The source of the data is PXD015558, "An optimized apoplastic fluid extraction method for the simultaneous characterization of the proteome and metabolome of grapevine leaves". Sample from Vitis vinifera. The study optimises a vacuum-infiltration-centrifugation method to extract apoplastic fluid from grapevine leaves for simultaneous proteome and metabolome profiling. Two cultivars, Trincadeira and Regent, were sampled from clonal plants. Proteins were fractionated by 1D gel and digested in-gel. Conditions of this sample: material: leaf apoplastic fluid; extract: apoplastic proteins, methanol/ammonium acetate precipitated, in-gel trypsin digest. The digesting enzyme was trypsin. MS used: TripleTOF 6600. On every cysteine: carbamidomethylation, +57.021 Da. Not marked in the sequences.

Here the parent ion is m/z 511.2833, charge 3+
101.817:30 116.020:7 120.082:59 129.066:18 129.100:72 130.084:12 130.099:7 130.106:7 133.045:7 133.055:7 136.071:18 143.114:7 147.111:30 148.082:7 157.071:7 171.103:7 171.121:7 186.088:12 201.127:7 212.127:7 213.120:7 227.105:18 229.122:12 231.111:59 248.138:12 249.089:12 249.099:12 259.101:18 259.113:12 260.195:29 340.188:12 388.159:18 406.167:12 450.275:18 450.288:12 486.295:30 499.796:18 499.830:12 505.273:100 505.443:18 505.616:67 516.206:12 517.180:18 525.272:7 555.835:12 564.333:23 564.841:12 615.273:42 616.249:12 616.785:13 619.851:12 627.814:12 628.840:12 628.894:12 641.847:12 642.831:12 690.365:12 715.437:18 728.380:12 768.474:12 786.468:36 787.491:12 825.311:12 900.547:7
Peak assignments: 147.111 -> y1; 260.195 -> y2; 486.295 -> y4; 715.437 -> y6; 786.468 -> y7; 450.275 -> y8++; 499.830 -> y9++; 564.333 -> y10++; 628.840 -> y11++; 129.100 -> y1-H2O; 130.084 -> y1-NH3; 768.474 -> y7-H2O; 555.835 -> y10-NH3++; 619.851 -> y11-H2O++; 259.113 -> b2-NH3; 388.159 -> b3-NH3; 516.206 -> b4-H2O; 517.180 -> b4-NH3; 615.273 -> b5-H2O; 616.249 -> b5-NH3; 728.380 -> b6-H2O; 627.814 -> b11-H2O++; 248.138 -> a2; 505.273 -> p-H2O+++; 505.616 -> p-NH3+++; 227.105 -> int. PE; 340.188 -> int. PEI; 120.082 -> F immonium; 130.106 -> y1-H2O iso1; 564.841 -> y10++ iso1
Leading candidate: QFEEVLATKPEIK
Assignment confidence: 99%
Lower-ranked matches: none found
Chemical formula: C70H114N16O22 | Error: -0.8 ppm | Share of listed intensity explained: 64% | Bond coverage: 9 of 12 | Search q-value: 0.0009